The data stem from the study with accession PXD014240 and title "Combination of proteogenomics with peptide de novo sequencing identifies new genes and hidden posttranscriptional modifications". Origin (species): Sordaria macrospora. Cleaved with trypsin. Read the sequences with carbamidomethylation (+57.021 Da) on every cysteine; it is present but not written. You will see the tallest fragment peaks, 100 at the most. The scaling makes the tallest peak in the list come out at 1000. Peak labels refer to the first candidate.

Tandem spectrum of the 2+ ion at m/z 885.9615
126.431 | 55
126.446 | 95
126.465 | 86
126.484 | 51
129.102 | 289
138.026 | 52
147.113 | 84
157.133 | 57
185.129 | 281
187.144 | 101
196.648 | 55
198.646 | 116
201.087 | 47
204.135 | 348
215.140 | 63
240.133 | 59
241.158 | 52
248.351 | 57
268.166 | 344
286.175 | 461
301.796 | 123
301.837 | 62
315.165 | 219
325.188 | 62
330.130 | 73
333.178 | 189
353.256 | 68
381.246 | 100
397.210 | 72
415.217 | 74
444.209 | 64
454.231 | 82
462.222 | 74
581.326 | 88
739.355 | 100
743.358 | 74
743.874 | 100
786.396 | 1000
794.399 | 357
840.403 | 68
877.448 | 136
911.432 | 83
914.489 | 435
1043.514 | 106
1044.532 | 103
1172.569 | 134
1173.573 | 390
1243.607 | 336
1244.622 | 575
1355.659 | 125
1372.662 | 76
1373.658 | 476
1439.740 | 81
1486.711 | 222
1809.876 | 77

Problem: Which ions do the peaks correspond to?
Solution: y1 at 147.113; y2 at 204.135; y3 at 333.178; y4 at 462.222; y7 at 786.396; y8 at 914.489; y10 at 1172.569; y11 at 1243.607; y12 at 1372.662; b2 at 185.129; b3 at 286.175; y1-H2O at 129.102; y3-H2O at 315.165; y4-H2O at 444.209; y12-NH3 at 1355.659; b3-H2O at 268.166; b4-H2O at 381.246; b6-H2O at 581.326; a2 at 157.133; parent-NH3++ at 877.448; int. TL-CO at 187.144; int. EA at 201.087; int. TL at 215.140; int. PQV at 325.188; int. EAE at 330.130; int. ATLE at 415.217; int. PQVE at 454.231

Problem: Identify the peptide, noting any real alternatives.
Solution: LATLEAEEKPQVEEGK, probability 0.99

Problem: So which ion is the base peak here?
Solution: It is y7 at m/z 786.396: the last 7 residues (PQVEEGK), charge 1+.

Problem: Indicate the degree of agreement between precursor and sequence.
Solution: The calculated m/z is 885.9596, so the error is +2.1 ppm.

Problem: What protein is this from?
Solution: Tetratricopeptide SHNi-TPR domain-containing protein (SMACR_07816, A0A8S8ZRA2), residues 217 to 232.

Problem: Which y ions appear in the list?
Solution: y1, y2, y3, y4, y7, y8, y10, y11 and y12.